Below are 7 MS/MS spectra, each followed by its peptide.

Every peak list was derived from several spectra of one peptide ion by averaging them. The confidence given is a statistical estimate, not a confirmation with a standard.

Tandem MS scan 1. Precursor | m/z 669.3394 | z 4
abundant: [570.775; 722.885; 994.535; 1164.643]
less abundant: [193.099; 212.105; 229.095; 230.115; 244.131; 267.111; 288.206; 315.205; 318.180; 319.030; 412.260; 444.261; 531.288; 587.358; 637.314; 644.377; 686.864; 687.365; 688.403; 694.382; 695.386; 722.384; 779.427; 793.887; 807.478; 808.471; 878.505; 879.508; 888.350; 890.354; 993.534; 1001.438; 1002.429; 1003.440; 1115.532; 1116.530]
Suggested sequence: HEAWITLEKAYEDAETVTGVINGK
Chance of being right: 0.90
Fragment ions:
| m/z | ion |
|---|---|
| 318.180 | y(3)+ |
| 587.358 | y(6)+ |
| 688.403 | y(7)+ |
| 267.111 | b(2)+ |
| 637.314 | b(5)+ |
| 793.887 | b(13)++ |

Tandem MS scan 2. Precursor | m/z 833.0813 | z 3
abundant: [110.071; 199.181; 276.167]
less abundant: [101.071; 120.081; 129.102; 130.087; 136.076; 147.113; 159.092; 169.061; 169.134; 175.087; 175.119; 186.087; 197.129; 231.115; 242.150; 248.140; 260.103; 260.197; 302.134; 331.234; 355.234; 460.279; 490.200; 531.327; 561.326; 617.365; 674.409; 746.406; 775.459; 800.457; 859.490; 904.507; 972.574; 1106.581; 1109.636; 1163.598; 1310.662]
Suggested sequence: GQM[Oxidation]SAPVHSSFGWHLIELLDTR
Chance of being right: 0.90
Fragment ions:
| m/z | ion |
|---|---|
| 175.119 | y(1)+ |
| 276.167 | y(2)+ |
| 617.365 | y(5)+ |
| 746.406 | y(6)+ |
| 859.490 | y(7)+ |
| 972.574 | y(8)+ |
| 1109.636 | y(9)+ |
| 186.087 | b(2)+ |
| 169.061 | b(2)-NH3+ |
| 101.071 | immonium Q |
| 110.071 | immonium H |
| 120.081 | immonium F |
| 159.092 | immonium W |

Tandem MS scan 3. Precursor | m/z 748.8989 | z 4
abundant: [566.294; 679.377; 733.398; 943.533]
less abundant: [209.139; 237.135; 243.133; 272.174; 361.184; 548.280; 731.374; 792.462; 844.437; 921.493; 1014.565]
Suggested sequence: HVDTILLENGTLNLTDQTAPLPFKADR
Chance of being right: 0.90
Fragment ions:
| m/z | ion |
|---|---|
| 361.184 | y(3)+ |
| 733.398 | y(6)+ |
| 943.533 | y(8)+ |
| 1014.565 | y(9)+ |
| 237.135 | b(2)+ |
| 566.294 | b(5)+ |
| 679.377 | b(6)+ |
| 792.462 | b(7)+ |
| 548.280 | b(5)-H2O+ |
| 209.139 | a(2)+ |
| 243.133 | LE internal |

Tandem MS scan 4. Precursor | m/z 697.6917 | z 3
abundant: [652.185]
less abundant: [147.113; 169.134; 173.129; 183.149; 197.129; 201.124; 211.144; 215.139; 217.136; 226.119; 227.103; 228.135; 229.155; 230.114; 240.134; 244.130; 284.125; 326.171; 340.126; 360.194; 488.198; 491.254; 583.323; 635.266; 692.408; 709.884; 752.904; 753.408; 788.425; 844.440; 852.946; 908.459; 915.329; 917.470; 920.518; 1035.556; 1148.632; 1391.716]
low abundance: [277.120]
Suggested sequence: GSLEEALNELDLDREFLK
Chance of being right: 0.99
Fragment ions:
| m/z | ion |
|---|---|
| 147.113 | y(1)+ |
| 692.408 | y(5)+ |
| 920.518 | y(7)+ |
| 1035.556 | y(8)+ |
| 1148.632 | y(9)+ |
| 1391.716 | y(11)+ |
| 752.904 | y(12)++ |
| 788.425 | y(13)++ |
| 852.946 | y(14)++ |
| 917.470 | y(15)++ |
| 844.440 | y(14)-NH3++ |
| 908.459 | y(15)-H2O++ |
| 240.134 | b(3)-H2O+ |
| 753.408 | y(12)++ iso1 |

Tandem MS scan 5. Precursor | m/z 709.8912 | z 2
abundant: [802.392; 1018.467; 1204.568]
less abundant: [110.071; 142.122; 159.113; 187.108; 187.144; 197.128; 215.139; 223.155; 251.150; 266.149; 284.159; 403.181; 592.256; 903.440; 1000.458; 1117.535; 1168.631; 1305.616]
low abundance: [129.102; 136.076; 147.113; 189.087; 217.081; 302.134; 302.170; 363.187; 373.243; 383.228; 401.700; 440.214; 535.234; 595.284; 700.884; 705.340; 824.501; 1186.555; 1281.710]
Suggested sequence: HLSQEIPATPGIR
Chance of being right: 0.90
Fragment ions:
| m/z | ion |
|---|---|
| 824.501 | y(8)+ |
| 1168.631 | y(11)+ |
| 1281.710 | y(12)+ |
| 251.150 | b(2)+ |
| 595.284 | b(5)+ |
| 223.155 | a(2)+ |
| 700.884 | precursor-H2O++ |
| 110.071 | immonium H |

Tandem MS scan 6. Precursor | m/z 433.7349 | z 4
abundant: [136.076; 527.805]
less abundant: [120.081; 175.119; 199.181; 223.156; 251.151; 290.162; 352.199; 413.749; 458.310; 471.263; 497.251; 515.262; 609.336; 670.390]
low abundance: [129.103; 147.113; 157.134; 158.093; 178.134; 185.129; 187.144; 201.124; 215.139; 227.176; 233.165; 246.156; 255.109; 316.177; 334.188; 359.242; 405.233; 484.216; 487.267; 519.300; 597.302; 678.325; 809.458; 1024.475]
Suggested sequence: HITYYLDRPDVLAR
Chance of being right: 0.99
Fragment ions:
| m/z | ion |
|---|---|
| 175.119 | y(1)+ |
| 246.156 | y(2)+ |
| 359.242 | y(3)+ |
| 458.310 | y(4)+ |
| 670.390 | y(6)+ |
| 413.749 | y(7)++ |
| 471.263 | y(8)++ |
| 527.805 | y(9)++ |
| 609.336 | y(10)++ |
| 251.151 | b(2)+ |
| 352.199 | b(3)+ |
| 515.262 | b(4)+ |
| 678.325 | b(5)+ |
| 158.093 | y(1)-NH3+ |
| 809.458 | y(7)-NH3+ |
| 405.233 | y(7)-NH3++ |
| 334.188 | b(3)-H2O+ |
| 497.251 | b(4)-H2O+ |
| 223.156 | a(2)+ |
| 487.267 | a(4)+ |
| 157.134 | LA-CO internal |
| 185.129 | LA internal |
| 187.144 | IT-CO internal |
| 215.139 | IT internal |
| 484.216 | DRPD internal |
| 136.076 | immonium Y |

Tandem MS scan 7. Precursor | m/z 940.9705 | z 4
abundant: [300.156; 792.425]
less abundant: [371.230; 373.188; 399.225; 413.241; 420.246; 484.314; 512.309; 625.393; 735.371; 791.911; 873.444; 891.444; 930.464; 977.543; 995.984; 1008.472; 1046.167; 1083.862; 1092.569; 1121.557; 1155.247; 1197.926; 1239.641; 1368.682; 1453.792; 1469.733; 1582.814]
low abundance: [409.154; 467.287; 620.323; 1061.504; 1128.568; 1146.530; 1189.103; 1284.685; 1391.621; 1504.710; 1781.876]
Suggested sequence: GIEVLLLSDRIDEWMMNYLTEFDGKPFQSVSK
Chance of being right: 0.99
Fragment ions:
| m/z | ion |
|---|---|
| 420.246 | y(4)+ |
| 792.425 | y(7)+ |
| 977.543 | y(9)+ |
| 1092.569 | y(10)+ |
| 1239.641 | y(11)+ |
| 620.323 | y(11)++ |
| 1368.682 | y(12)+ |
| 1469.733 | y(13)+ |
| 735.371 | y(13)++ |
| 1582.814 | y(14)+ |
| 791.911 | y(14)++ |
| 873.444 | y(15)++ |
| 930.464 | y(16)++ |
| 995.984 | y(17)++ |
| 1061.504 | y(18)++ |
| 1046.167 | y(26)+++ |
| 1083.862 | y(27)+++ |
| 1121.557 | y(28)+++ |
| 300.156 | b(3)+ |
| 399.225 | b(4)+ |
| 512.309 | b(5)+ |
| 625.393 | b(6)+ |
| 1453.792 | b(13)+ |
| 371.230 | a(4)+ |
| 484.314 | a(5)+ |
| 373.188 | PFQ internal |
| 409.154 | MNY internal |

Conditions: The sample originates from Escherichia coli. Fragmented using HCD.